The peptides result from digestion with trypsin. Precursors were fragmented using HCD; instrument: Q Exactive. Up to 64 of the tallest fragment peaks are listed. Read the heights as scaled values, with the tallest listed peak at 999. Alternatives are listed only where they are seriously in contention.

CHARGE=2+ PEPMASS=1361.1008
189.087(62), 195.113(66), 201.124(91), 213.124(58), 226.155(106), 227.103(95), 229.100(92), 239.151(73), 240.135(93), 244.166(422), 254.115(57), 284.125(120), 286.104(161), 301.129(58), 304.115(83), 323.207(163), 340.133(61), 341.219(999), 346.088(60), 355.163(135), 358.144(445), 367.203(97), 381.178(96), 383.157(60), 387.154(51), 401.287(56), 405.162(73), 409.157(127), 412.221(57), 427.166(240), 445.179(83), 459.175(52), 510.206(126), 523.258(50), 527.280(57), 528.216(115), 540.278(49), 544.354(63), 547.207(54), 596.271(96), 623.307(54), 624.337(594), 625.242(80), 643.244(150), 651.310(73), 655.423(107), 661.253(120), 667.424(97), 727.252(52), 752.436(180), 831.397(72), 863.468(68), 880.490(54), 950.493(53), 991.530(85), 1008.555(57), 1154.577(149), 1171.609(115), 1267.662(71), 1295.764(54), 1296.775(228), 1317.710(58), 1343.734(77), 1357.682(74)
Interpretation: C[+39.9949]ITSTDIDDDMNWYQQKPGEPPK
Probability correct: 0.70
Measured neutral mass: 2720.187 Da
Peak assignments: [(189.087, "internal-TS"), (195.113, "internal-PP"), (226.155, "y2-18"), (227.103, "internal-EP"), (229.100, "a2"), (244.166, "y2"), (284.125, "internal-PGE"), (286.104, "internal-STD-18"), (301.129, "internal-NW"), (304.115, "internal-STD"), (323.207, "y3-18"), (340.133, "b3-18"), (341.219, "y3"), (346.088, "internal-DDD"), (358.144, "b3"), (381.178, "internal-PGEP"), (405.162, "internal-TSTD"), (412.221, "internal-KPGE"), (427.166, "b4-18"), (445.179, "b4"), (459.175, "internal-DIDD"), (527.280, "y5"), (528.216, "b5-18"), (624.337, "y6"), (643.244, "b6-18"), (661.253, "b6"), (752.436, "y7"), (863.468, "y8-17"), (880.490, "y8"), (991.530, "y9-17"), (1008.555, "y9"), (1154.577, "y10-17"), (1171.609, "y10"), (1357.682, "y11")]